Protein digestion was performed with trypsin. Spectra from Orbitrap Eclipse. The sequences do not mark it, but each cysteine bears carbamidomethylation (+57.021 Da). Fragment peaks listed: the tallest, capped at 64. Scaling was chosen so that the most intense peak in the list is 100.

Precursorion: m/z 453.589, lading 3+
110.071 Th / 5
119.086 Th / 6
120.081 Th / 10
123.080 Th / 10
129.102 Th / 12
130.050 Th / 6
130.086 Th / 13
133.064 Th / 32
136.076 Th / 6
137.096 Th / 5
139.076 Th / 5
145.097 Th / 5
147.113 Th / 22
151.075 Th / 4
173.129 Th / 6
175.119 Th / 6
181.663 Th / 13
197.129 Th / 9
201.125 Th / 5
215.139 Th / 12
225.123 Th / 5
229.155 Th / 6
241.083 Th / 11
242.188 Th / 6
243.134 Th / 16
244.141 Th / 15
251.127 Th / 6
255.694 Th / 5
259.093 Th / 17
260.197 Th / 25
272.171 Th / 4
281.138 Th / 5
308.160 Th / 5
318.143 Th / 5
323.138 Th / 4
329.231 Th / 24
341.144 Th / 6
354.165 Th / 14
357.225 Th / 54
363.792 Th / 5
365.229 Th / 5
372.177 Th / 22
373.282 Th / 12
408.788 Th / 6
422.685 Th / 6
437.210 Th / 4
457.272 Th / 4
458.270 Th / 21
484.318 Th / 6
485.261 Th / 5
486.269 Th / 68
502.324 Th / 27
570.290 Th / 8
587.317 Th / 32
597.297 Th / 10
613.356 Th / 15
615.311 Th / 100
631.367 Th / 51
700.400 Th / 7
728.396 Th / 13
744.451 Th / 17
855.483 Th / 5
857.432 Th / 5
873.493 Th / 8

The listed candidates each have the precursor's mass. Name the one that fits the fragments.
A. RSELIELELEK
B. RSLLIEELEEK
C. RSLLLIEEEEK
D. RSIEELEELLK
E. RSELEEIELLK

D fits best.

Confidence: 99%
Ions assigned:
147.113  y1
260.197  y2
373.282  y3
502.324  y4
631.367  y5
744.451  y6
873.493  y7
244.141  b2
357.225  b3
486.269  b4
615.311  b5
308.160  b5++
728.396  b6
857.432  b7
129.102  y1-H2O
130.086  y1-NH3
242.188  y2-H2O
484.318  y4-H2O
613.356  y5-H2O
855.483  y7-H2O
597.297  b5-H2O
329.231  a3
458.270  a4
587.317  a5
700.400  a6
173.129  SI-CO internal
201.125  SI internal
215.139  IE-CO internal
225.123  IE-H2O internal
241.083  EE-H2O internal
243.134  IE internal
259.093  EE internal
354.165  IEE-H2O internal
372.177  IEE internal
485.261  IEEL internal